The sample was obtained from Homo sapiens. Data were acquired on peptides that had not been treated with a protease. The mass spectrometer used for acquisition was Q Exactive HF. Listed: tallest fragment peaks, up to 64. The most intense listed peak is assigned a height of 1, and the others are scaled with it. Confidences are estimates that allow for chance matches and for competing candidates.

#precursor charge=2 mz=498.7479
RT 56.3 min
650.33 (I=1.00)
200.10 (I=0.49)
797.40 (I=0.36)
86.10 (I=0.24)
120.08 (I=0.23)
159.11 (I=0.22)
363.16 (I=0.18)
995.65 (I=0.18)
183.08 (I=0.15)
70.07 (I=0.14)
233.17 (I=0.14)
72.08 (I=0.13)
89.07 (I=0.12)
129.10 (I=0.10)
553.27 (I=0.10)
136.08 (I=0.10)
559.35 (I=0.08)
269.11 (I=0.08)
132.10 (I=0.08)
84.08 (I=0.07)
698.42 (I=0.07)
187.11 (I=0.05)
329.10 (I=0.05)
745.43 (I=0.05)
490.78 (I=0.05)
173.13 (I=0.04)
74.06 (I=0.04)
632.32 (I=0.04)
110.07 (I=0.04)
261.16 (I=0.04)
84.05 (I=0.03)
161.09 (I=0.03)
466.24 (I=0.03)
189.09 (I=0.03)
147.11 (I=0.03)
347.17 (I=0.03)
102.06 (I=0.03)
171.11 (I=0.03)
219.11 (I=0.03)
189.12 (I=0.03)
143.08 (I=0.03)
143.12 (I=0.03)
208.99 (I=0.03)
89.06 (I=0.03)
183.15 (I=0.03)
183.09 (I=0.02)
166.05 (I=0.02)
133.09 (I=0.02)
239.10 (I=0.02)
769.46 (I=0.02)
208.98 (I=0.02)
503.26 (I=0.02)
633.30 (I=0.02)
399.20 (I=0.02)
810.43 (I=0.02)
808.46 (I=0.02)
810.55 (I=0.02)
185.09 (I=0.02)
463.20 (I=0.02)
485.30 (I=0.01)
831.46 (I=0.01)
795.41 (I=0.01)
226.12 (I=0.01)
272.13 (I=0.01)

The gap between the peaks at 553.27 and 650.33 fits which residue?
A residue mass of 97.05, that of proline (P), matches the observed gap of 97.06.

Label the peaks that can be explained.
{"imm P": 70.07, "imm Q-NH3": 84.05, "imm F": 120.08, "b2-NH3": 183.08, "PS internal": 185.09, "b2": 200.10, "PSS internal": 272.13, "b3": 347.17, "y7^2": 399.20, "y4": 466.24, "y5": 553.27, "y6-H2O": 632.32, "y6-NH3": 633.30, "y6": 650.33, "y7": 797.40}

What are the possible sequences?
1) AQFPSSGRF, 0.98

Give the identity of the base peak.
m/z 650.33 represents y6, namely the last 6 residues (PSSGRF), charge 1+.

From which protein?
Cleavage stimulation factor subunit 3 (CSTF3, Q12996), residues 59 to 67.